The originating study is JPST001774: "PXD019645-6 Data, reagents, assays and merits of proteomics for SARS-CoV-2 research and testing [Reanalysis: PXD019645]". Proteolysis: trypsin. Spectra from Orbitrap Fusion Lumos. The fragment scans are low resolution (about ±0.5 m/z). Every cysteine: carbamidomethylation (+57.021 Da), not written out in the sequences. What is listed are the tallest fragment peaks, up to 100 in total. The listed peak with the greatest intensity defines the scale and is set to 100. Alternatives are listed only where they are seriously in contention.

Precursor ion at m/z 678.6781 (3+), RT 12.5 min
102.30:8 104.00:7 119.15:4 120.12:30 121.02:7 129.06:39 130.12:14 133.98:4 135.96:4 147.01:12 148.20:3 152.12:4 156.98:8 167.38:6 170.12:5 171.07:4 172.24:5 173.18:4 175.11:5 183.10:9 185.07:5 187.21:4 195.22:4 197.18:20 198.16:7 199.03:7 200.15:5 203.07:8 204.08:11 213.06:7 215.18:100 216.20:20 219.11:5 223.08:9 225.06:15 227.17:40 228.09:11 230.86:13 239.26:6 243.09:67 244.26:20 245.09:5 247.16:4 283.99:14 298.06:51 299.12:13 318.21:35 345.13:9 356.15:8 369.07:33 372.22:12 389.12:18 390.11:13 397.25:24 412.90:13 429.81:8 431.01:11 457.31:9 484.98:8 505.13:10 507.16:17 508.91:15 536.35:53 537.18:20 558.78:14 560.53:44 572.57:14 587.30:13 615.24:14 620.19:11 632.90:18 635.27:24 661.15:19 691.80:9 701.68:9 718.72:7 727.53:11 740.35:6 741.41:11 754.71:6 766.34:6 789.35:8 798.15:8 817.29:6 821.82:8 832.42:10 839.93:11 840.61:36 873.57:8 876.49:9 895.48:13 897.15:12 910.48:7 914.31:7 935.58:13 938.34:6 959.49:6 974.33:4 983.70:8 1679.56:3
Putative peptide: EILPEAVKDTGDMVFANGK 0.99
Chemical formula: C89H144N22O30S | Calculated monoisotopic mass: 2033.0139 Da | Intensity explained: 42% | Precursor neutral mass: 2033.012 Da | Residues whose order the peaks leave open: E1-I2, A6-T10, G11-D12, M13-V14
What each peak is: 147.01 -> y1 | 204.08 -> y2 | 318.21 -> y3 | 389.12 -> y4 | 195.22 -> y4^2 | 536.35 -> y5 | 766.34 -> y7 | 938.34 -> y9 | 484.98 -> y14^3 | 839.93 -> y16^2 | 560.53 -> y16^3 | 243.09 -> b2 | 356.15 -> b3 | 227.17 -> b4^2 | 129.06 -> y1-H2O | 372.22 -> y4-NH3 | 632.90 -> y12-H2O^2 | 225.06 -> b2-H2O | 935.58 -> b18-H2O^2 | 215.18 -> a2 | 104.00 -> immonium M | 120.12 -> immonium F | 537.18 -> y5 iso1